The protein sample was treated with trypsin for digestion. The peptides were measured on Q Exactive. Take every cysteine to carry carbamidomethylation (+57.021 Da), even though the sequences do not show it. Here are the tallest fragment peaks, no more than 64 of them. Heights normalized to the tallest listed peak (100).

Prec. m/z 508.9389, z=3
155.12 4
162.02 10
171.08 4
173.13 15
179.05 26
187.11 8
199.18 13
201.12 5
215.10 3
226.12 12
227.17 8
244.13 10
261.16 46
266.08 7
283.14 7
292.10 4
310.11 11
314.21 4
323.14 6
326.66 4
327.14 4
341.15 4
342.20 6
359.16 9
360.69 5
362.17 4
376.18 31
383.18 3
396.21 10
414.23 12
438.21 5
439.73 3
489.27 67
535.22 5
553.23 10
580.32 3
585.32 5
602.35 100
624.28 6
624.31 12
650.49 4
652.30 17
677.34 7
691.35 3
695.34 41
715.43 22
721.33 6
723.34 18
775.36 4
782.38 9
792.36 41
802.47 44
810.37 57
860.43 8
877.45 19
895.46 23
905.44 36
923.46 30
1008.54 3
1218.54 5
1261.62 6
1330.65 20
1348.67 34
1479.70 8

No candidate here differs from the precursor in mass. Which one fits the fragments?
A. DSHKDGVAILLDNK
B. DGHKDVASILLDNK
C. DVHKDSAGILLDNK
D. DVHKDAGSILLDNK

B, i.e. DGHKDVASILLDNK. b and y ions matched: 7 for A, 15 for B, 8 for C and 11 for D.

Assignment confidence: 0.99
What each peak is: 173.13 is int. SI-CO; 187.11 is int. DV-CO; 199.18 is int. IL-CO; 201.12 is int. SI; 215.10 is int. DV; 227.17 is int. IL; 244.13 is y2-NH3; 261.16 is y2; 292.10 is b3-H2O; 310.11 is b3; 314.21 is int. SIL; 326.66 is b6 2+; 342.20 is int. LLD; 359.16 is y3-NH3; 362.17 is b7 2+; 376.18 is y3; 414.23 is int. KDVA; 438.21 is b4; 489.27 is y4; 535.22 is b5-H2O; 553.23 is b5; 585.32 is y5-NH3; 602.35 is y5; 624.31 is b12-NH3 2+; 652.30 is b6; 715.43 is y6; 723.34 is b7; 782.38 is a8; 792.36 is b8-H2O; 802.47 is y7; 810.37 is b8; 895.46 is a9; 905.44 is b9-H2O; 923.46 is b9